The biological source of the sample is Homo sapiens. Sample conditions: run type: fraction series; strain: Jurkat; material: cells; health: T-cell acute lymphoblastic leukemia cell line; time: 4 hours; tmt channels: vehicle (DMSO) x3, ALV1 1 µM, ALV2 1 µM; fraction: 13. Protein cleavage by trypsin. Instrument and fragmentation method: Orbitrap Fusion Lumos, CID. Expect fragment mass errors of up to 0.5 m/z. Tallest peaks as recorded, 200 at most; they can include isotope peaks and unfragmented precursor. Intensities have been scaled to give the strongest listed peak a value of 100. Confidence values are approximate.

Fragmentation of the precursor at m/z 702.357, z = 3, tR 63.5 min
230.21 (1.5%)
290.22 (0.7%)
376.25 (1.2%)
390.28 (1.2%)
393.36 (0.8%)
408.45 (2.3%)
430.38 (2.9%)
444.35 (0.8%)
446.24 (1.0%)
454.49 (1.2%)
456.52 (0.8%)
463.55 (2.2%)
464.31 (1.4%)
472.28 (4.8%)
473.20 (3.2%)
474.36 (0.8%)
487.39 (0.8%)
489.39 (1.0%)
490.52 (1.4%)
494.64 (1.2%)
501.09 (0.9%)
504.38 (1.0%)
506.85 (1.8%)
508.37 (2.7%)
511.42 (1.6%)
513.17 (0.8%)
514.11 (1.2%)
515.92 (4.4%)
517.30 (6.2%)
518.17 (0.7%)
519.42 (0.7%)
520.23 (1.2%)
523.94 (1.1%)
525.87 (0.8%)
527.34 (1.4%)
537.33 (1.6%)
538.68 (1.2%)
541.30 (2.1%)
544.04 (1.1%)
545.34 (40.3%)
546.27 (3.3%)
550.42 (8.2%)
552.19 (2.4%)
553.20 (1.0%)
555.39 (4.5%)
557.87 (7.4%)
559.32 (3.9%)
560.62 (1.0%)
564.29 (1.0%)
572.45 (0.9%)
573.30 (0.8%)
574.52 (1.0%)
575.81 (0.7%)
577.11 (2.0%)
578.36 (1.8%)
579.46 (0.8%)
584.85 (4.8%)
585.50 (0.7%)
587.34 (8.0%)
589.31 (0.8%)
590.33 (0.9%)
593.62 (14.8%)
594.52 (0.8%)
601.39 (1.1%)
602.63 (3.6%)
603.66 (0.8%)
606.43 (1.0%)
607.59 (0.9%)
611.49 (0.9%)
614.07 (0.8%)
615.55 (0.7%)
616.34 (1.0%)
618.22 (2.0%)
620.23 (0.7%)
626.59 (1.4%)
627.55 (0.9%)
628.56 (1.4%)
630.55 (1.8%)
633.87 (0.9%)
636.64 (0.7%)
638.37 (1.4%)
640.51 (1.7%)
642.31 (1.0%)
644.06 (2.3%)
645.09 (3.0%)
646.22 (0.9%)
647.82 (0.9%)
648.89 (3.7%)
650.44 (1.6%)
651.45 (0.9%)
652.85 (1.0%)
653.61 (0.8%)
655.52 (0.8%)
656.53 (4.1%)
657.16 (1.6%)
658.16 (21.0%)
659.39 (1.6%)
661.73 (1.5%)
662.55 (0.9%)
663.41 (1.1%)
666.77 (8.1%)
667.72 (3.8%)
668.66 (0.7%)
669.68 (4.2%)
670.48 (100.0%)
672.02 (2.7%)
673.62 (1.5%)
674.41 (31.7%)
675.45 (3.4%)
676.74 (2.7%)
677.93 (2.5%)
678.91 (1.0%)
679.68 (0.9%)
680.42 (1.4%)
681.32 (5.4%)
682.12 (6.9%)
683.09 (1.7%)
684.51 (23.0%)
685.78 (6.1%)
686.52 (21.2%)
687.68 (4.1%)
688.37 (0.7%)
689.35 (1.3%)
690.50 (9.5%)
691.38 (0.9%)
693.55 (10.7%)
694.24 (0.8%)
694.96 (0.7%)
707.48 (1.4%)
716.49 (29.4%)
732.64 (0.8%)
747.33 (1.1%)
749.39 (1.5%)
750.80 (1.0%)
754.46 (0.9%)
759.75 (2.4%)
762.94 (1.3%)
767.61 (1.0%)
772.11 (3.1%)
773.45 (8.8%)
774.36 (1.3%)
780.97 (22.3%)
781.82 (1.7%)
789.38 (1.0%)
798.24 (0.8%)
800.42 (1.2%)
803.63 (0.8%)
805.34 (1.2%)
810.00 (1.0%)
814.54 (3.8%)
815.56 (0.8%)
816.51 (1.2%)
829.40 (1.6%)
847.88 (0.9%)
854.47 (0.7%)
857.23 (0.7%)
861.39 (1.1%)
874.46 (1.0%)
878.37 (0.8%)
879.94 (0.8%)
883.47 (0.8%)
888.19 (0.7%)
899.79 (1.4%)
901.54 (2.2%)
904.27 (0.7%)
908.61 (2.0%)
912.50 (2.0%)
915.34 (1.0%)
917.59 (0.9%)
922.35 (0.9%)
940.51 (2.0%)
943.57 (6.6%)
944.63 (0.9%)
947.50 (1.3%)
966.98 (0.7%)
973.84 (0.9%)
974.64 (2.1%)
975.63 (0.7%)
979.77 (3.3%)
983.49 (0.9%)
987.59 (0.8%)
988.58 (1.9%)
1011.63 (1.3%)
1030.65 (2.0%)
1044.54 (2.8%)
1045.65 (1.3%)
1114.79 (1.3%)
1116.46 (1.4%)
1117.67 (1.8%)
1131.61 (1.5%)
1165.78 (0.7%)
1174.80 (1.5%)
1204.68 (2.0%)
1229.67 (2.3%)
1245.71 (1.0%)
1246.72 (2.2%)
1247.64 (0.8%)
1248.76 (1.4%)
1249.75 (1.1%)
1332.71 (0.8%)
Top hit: [+229.1629]-SLSPSLESSSQVEPGTDR (confidence 0.99)
Molecular formula: C84[13C]4H146N23[15N]O35 | Theoretical neutral mass: 2104.0487 Da | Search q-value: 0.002 | Source protein: Enoyl-CoA delta isomerase 2 (ECI2, O75521) | Position in protein: 117-134 | Protein's organism: Homo sapiens | Specificity: one end was not made by the enzyme | Order not fixed by the main ion series: S1-L2, P4-L6, P14-T16, D17-R18
Peaks accounted for:
m/z 545.34: y5
m/z 674.41: y6
m/z 716.49: b12++
m/z 780.97: b13++
m/z 658.16: b11-H2O++
m/z 773.45: y7
m/z 550.42: b9-H2O++
m/z 666.77: b11++
m/z 943.57: b7
m/z 517.30: b3
m/z 559.32: b9++
m/z 814.54: b6
m/z 675.45: y6 13C
m/z 546.27: y5 13C
m/z 430.38: b2
m/z 901.54: y8
m/z 908.61: b16++
m/z 774.36: y7 13C
m/z 944.63: b7 13C
m/z 815.56: b6 13C
m/z 518.17: b3 13C